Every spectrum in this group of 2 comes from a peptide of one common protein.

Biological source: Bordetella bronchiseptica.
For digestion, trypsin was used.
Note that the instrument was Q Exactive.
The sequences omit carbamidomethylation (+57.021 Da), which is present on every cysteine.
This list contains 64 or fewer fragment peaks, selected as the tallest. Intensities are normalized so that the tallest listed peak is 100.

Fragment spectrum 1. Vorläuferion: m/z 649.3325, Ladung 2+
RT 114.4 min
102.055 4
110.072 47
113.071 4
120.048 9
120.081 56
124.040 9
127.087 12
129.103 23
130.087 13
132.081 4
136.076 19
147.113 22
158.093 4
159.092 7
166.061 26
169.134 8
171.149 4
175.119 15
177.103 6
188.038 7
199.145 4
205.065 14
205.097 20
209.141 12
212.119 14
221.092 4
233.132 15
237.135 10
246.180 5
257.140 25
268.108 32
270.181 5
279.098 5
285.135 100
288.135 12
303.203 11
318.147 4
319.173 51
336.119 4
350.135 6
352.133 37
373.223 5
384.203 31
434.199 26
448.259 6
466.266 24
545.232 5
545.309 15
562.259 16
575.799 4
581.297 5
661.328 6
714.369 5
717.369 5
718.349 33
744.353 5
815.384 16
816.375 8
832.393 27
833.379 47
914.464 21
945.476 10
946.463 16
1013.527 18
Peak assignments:
m/z 147.113: y1 +K
m/z 246.180: y2 +V
m/z 303.203: y3 +G
m/z 466.266: y4 +Y
m/z 581.297: y5 +D
m/z 744.353: y6 +Y
m/z 815.384: y7 +A
m/z 914.464: y8 +V
m/z 1013.527: y9 +V
m/z 575.799: y10(2+) +H
m/z 285.135: b2 +FH
m/z 384.203: b3 +V
m/z 717.369: b6 +VAY
m/z 832.393: b7 +D
m/z 129.103: y1-H2O
m/z 130.087: y1-NH3
m/z 448.259: y4-H2O
m/z 257.140: a2
m/z 171.149: internal-VV-CO
m/z 199.145: internal-VV
m/z 209.141: internal-HV-CO
m/z 221.092: internal-YG
m/z 237.135: internal-HV
m/z 270.181: internal-VVA
m/z 279.098: internal-YD
m/z 336.119: internal-DYG
m/z 350.135: internal-AYD
m/z 110.072: imm H
m/z 120.081: imm F
m/z 136.076: imm Y
ID: FHVVAYDYGVK
Match confidence: firm, 99%

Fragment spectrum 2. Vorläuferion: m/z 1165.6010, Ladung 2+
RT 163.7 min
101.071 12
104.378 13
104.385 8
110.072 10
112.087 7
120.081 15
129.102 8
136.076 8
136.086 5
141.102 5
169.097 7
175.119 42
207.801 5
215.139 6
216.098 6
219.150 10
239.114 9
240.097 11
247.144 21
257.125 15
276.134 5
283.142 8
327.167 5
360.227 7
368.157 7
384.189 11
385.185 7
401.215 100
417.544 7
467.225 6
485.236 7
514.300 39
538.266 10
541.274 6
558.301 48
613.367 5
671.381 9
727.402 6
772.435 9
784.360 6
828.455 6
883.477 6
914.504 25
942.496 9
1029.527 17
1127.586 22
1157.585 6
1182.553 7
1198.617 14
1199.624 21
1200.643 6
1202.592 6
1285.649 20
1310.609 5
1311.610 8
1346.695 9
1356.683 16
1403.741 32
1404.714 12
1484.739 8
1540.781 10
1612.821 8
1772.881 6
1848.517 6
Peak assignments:
m/z 175.119: y1 +R
m/z 558.301: y5
m/z 671.381: y6 +L
m/z 772.435: y7 +T
m/z 914.504: y9 +AA
m/z 1029.527: y10 +D
m/z 1199.624: y12 +AV
m/z 1346.695: y13 +F
m/z 1403.741: y14 +G
m/z 1540.781: y15 +H
m/z 247.144: b2 +VF
m/z 360.227: b3 +I
m/z 1202.592: b11
m/z 1772.881: b17
m/z 541.274: y5-NH3
m/z 219.150: a2
m/z 276.134: internal-GFA
m/z 283.142: internal-PAN
m/z 384.189: internal-PANT
m/z 101.071: imm Q
m/z 110.072: imm H
m/z 112.087: imm R-NH3
m/z 120.081: imm F
ID: VFITSQNHGFAVDAATLPANTR
Match confidence: firm, 99%

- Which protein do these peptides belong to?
  Carbamoyl phosphate synthase small chain (carA, A0ABR4R9T1).

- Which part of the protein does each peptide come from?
  FHVVAYDYGVK (198-208), VFITSQNHGFAVDAATLPANTR (311-332).

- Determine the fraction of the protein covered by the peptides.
  Together they cover 33 out of 384 residues (9%).